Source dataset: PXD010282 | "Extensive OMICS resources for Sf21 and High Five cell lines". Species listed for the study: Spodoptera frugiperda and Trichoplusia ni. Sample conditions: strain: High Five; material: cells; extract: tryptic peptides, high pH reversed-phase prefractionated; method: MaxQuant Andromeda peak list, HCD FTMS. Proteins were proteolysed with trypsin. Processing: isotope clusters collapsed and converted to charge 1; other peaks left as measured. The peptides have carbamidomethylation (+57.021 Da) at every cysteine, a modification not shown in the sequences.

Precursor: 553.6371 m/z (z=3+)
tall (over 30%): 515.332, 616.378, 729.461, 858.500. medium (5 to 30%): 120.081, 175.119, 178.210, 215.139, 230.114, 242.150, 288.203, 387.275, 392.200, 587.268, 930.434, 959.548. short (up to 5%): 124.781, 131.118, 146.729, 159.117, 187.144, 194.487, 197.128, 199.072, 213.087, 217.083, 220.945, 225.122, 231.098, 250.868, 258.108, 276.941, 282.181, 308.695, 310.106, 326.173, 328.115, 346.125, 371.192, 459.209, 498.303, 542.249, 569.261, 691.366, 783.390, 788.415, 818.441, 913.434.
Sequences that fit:
- LQESELTEITQVLR [99%]
Chemical formula: C71H123N19O26
Calculated monoisotopic mass: 1657.8887 Da
Bond coverage: 11 of 13
Precursor neutral mass: 1657.889 Da
Residues the ladder does not order: L1-Q2, S4-E5
Annotated peaks:
m/z 175.12: y1
m/z 187.14: int(LT-CO)
m/z 197.13: int(LT-H2O)
m/z 199.07: int(ES-H2O)
m/z 213.09: int(TE-H2O)
m/z 215.14: int(LT)
m/z 217.08: int(ES)
m/z 225.12: b2-NH3
m/z 230.11: int(TQ)
m/z 231.10: int(TE)
m/z 242.15: b2
m/z 258.11: int(QE)
m/z 288.20: y2
m/z 308.70: y5²⁺
m/z 328.12: int(ESE-H2O)
m/z 346.13: int(ESE)
m/z 371.19: b3
m/z 387.28: y3
m/z 459.21: int(ESEL)
m/z 498.30: y4-NH3
m/z 515.33: y4
m/z 569.26: b5-H2O
m/z 587.27: b5
m/z 616.38: y5
m/z 729.46: y6
m/z 783.39: b7-H2O
m/z 858.50: y7
m/z 930.43: b8
m/z 959.55: y8